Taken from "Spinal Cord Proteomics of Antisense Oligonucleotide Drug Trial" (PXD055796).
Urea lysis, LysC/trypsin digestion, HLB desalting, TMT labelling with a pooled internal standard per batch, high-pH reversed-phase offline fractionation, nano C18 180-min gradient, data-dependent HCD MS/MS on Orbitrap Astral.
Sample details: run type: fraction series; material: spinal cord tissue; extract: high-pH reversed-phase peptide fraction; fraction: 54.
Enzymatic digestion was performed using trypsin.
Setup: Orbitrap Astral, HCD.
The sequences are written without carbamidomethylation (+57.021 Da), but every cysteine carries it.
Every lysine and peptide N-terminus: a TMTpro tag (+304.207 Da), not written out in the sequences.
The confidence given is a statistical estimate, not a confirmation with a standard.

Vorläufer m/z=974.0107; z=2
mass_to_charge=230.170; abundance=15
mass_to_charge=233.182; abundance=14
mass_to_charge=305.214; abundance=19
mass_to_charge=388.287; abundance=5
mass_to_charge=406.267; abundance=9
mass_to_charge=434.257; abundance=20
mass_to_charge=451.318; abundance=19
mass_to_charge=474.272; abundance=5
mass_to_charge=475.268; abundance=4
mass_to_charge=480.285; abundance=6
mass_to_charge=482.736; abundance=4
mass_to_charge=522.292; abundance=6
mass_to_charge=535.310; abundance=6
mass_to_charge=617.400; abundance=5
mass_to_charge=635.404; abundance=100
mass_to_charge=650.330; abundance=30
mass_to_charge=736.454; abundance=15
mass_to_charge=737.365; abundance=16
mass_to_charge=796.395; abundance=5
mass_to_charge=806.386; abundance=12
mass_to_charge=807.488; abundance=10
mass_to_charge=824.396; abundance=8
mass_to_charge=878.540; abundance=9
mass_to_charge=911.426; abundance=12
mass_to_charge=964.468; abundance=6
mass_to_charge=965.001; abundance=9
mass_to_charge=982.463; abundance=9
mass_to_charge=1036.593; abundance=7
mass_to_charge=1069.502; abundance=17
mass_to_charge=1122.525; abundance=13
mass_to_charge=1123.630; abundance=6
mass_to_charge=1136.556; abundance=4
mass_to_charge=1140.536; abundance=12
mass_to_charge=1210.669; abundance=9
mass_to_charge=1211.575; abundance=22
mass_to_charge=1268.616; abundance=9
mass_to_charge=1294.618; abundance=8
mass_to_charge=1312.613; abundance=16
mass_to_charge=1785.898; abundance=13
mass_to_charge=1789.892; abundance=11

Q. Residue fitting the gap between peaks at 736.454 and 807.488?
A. Gap of 71.034 observed, consistent with residue mass 71.037 for alanine (A).

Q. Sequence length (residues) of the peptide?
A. Residues: 14.

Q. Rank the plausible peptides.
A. ETDSSSASAATPSK
ID confidence: secure

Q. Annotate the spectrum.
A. 451.318 -> y1; 635.404 -> y3; 736.454 -> y4; 807.488 -> y5; 878.540 -> y6; 1036.593 -> y8; 1123.630 -> y9; 1210.669 -> y10; 434.257 -> b1; 535.310 -> b2; 650.330 -> b3; 737.365 -> b4; 824.396 -> b5; 911.426 -> b6; 982.463 -> b7; 1069.502 -> b8; 1140.536 -> b9; 1211.575 -> b10; 1312.613 -> b11; 617.400 -> y3-H2O; 474.272 -> y7-H2O++; 806.386 -> b5-H2O; 964.468 -> b7-H2O; 1122.525 -> b9-H2O; 1294.618 -> b11-H2O; 406.267 -> a1; 965.001 -> prec-H2O++; 305.214 -> tag ion